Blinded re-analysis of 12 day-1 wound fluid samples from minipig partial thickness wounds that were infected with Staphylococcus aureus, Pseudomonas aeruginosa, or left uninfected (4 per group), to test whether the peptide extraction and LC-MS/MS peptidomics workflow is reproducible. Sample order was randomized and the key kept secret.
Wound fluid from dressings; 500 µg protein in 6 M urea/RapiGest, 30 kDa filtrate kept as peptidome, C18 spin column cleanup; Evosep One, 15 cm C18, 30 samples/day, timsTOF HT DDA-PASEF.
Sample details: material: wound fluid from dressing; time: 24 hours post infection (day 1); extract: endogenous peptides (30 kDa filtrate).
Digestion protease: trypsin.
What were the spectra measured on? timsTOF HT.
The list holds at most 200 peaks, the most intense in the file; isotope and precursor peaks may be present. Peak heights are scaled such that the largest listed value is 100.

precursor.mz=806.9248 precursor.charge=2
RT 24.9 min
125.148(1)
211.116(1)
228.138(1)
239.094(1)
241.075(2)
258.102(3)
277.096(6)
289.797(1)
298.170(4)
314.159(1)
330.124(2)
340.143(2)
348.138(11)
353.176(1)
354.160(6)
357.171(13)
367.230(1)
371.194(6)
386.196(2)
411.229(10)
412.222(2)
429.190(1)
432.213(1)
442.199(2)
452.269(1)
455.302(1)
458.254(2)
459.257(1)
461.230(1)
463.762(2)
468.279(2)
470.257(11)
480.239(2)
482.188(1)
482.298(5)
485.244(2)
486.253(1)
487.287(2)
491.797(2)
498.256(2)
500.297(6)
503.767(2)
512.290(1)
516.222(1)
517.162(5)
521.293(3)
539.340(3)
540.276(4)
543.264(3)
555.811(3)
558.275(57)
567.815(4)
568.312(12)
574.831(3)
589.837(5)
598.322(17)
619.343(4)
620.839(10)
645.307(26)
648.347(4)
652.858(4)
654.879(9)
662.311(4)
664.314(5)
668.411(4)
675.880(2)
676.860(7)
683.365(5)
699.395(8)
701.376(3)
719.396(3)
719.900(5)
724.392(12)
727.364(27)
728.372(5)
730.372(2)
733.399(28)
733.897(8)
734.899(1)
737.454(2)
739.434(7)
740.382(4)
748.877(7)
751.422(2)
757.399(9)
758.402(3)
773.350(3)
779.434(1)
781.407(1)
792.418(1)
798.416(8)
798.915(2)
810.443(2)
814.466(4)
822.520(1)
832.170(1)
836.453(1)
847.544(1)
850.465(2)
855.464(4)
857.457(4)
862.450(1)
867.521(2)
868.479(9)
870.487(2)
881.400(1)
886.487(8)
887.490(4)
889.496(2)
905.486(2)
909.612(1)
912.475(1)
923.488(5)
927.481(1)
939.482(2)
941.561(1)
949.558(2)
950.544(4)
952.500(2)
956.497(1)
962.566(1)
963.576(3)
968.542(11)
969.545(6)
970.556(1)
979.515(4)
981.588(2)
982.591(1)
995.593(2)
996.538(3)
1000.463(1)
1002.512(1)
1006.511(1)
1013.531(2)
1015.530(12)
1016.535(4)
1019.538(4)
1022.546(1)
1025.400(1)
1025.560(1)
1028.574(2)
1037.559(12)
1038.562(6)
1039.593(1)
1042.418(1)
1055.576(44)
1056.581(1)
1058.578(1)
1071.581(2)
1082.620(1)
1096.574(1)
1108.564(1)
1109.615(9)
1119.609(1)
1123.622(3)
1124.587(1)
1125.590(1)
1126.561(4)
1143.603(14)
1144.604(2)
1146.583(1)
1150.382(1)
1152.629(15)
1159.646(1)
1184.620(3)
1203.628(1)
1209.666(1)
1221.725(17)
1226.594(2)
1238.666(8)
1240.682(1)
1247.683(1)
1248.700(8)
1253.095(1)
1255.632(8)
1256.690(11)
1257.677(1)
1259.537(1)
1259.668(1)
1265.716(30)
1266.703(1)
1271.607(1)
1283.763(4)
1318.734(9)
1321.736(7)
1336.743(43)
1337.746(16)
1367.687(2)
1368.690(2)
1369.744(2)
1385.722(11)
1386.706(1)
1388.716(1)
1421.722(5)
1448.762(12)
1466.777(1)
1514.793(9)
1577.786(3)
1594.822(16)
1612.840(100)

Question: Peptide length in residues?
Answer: The peptide is 14 residues long.

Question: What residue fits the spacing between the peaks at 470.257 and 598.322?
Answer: They sit 128.065 apart, and that matches glutamine (Q) (residue mass 128.059).

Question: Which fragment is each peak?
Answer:
y3 +AEE	348.138
y4 +L	461.230
y5 +P	558.275
y6 +S	645.307
y8 +KL	886.487
y9 +E	1015.530
y10 +Q	1143.603
y11 +L	1256.690
y12 +E	1385.722
y13++ +Q	757.399
b2 +VQ	228.138
b3 +E	357.171
b4 +L	470.257
b5 +Q	598.322
b6 +E	727.364
b7 +K	855.464
b8 +L	968.542
b9 +S	1055.576
b10 +P	1152.629
b11 +L	1265.716
b12 +A	1336.743
b13++ +E	733.399
y3-H2O	330.124
y5-H2O	540.276
y7-H2O	740.382
y8-H2O	868.479
y10-NH3	1126.561
y11-H2O	1238.666
y12-H2O	1367.687
y12-NH3	1368.690
y13-NH3++	748.877
b8-H2O	950.544
b9-H2O	1037.559
b10-H2O++	567.815
b10-NH3++	568.312
b11-H2O	1247.683
b11-NH3	1248.700
b12-H2O	1318.734
b13-NH3	1448.762
b13-H2O++	724.392
precursor-NH3++	798.416
precursor	1612.840
internal QEL	371.194
b6 M+1	728.372
b13++ M+1	733.897
precursor-NH3++ M+1	798.915
y8 M+1	887.490
b8 M+1	969.545
b8 M+2	970.556
y9 M+1	1016.535
b9-H2O M+1	1038.562
b9 M+1	1056.581
y10 M+1	1144.604
b12 M+1	1337.746

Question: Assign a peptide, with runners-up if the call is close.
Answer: VQELQEKLSPLAEE
Match probability: 0.99
Lower-ranked matches: nothing close

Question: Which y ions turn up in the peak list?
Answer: y3, y4, y5, y6, y8, y9, y10, y11, y12 and y13.